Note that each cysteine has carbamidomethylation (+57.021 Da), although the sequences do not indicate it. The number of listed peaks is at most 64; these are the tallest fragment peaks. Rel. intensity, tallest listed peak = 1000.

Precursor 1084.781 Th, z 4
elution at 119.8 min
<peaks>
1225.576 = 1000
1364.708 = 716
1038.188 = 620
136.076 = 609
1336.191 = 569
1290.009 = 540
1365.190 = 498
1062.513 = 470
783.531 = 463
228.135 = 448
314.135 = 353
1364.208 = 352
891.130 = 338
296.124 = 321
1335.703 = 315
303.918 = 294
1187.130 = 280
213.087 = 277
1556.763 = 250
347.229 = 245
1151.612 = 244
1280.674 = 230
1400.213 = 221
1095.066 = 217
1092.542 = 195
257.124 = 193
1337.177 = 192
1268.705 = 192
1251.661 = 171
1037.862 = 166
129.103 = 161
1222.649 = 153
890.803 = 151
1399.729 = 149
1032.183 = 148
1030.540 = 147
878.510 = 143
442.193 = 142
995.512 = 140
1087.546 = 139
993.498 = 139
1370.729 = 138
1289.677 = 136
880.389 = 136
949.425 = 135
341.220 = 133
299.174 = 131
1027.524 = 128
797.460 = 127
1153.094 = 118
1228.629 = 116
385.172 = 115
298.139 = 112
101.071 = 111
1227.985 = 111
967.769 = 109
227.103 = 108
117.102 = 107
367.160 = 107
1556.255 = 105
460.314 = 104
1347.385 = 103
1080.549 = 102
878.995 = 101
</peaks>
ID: KSDLFQDDLYPDTAGPEAALEAEEWFEGKNADPILISLK [0.90]
Modified residues: none
Molecular formula: C196H295N45O66
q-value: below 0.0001
Source protein: Coronin-1C (Coro1c, Q9WUM4)
Protein positions: 353-391
Measured neutral mass: 4335.095 Da
Peak labels: 101.071 imm Q, 129.103 y1-H2O, 136.076 imm Y, 298.139 internal-PEA, 314.135 b3-NH3, 347.229 y3, 385.172 internal-PDTA, 442.193 internal-PDTAG, 460.314 y4, 783.531 y7, 890.803 y24³⁺, 891.130 y24³⁺ iso1, 949.425 b8, 1030.540 y18²⁺, 1037.862 y29³⁺, 1062.513 b9, 1080.549 parent-NH3⁴⁺, 1095.066 y19²⁺, 1151.612 y20²⁺, 1187.130 y21²⁺, 1222.649 y22²⁺, 1225.576 b10, 1335.703 y24²⁺, 1364.208 y25²⁺, 1364.708 y25²⁺ iso1, 1399.729 y26²⁺, 1556.255 y29²⁺, 1556.763 y29²⁺ iso1

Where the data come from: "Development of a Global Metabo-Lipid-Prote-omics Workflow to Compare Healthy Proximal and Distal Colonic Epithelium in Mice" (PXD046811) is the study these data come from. Sample species: Mus musculus. enzyme=trypsin. The peptide ions were fragmented by HCD; the mass spectrometer was Q Exactive HF-X.